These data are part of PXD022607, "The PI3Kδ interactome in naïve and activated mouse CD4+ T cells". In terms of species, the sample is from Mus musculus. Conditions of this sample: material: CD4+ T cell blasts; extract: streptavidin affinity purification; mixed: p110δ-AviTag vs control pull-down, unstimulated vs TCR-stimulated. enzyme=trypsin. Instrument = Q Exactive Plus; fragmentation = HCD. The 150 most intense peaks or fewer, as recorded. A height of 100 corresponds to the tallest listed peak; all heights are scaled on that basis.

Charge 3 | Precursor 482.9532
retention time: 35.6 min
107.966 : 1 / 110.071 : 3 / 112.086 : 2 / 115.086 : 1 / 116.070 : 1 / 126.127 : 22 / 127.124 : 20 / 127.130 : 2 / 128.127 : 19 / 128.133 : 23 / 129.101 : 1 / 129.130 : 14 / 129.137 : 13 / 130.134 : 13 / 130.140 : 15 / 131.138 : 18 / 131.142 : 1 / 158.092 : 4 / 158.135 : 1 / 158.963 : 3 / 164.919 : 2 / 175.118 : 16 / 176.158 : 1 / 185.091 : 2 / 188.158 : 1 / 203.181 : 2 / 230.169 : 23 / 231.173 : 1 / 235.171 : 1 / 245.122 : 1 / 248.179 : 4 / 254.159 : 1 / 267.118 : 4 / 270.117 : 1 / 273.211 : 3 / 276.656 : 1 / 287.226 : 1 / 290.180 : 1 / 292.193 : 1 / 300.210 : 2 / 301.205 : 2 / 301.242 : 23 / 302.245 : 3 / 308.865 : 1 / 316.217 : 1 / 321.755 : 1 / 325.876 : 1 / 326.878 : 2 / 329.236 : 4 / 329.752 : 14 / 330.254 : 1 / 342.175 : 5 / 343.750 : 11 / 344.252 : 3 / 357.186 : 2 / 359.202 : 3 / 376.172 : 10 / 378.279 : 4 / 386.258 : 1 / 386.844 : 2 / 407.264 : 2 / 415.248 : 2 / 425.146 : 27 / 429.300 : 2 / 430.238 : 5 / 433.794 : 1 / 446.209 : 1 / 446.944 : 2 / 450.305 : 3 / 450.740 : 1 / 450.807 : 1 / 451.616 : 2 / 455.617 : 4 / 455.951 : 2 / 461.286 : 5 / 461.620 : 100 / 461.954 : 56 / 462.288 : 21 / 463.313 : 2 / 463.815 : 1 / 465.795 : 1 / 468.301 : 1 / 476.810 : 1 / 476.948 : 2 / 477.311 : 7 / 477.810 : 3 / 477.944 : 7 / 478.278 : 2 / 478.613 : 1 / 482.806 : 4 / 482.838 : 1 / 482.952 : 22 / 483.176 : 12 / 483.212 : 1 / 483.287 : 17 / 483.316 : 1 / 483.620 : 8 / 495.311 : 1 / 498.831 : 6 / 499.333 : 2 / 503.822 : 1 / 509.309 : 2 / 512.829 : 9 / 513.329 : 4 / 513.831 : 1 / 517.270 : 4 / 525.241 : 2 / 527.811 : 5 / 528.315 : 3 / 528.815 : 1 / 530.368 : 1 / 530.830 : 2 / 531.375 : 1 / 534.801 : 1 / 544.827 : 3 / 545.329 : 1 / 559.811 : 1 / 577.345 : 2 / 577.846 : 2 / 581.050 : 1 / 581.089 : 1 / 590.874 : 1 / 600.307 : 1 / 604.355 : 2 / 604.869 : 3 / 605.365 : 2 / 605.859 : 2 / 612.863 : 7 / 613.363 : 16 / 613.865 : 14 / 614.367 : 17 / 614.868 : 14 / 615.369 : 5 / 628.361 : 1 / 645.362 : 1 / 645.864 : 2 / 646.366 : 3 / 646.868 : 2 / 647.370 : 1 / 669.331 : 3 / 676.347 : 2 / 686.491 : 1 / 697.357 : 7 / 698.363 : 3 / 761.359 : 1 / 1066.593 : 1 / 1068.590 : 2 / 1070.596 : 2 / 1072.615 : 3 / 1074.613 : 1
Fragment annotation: y1 +R (175.118); y3 +PS (359.202); y4 +A (430.238); y5 +S (517.270); y7 +PM[Oxidation] (761.359); y8++ +K[TMT6plex] (559.811); b1 +[TMT6plex]-V (329.236); b2 +K[TMT6plex] (686.491); b2++ (343.750); b4++ +PM[Oxidation] (465.795); b5++ +S (509.309); b6++ +A (544.827); y1-NH3 (158.092); y2-NH3 (245.122); y3-NH3 (342.175); y6-CH4SO (600.307); y7-CH4SO (697.357); y8-CH4SO++ (527.811); b8-NH3++ (628.361); a1 (301.242); precursor-CH4SO+++ (461.620); precursor-H2O+++ (476.948); precursor+++ (482.952); imm. R-NH3 (112.086); tag ion (230.169); reporter (126.127); reporter (127.124); reporter (127.130); reporter (128.127); reporter (128.133); reporter (129.130); reporter (129.137); reporter (130.134); reporter (130.140); reporter (131.138); reporter (131.142); tag ion 13C (231.173); a1 13C (302.245); b2++ 13C (344.252); precursor-CH4SO+++ 13C (461.954); precursor-CH4SO+++ 13C2 (462.288); precursor+++ 13C (483.287); precursor+++ 13C2 (483.620); y8-CH4SO++ 13C (528.315); y8-CH4SO++ 13C2 (528.815); b6++ 13C (545.329); y7-CH4SO 13C (698.363)
Likeliest peptide: [TMT6plex]-VK[TMT6plex]PM[Oxidation]SAPSR - 99%
Elemental formula: C57[13C]8H113N15[15N]2O17S | Theoretical neutral mass: 1445.8430 Da | Precursor error: -3.6 ppm | Matched intensity: 62% | Bond coverage: 6 of 8 | Protein's organism: Mus musculus | Precursor neutral mass: 1445.838 Da | Order not shown by the fragments: P3-M4, P7-S8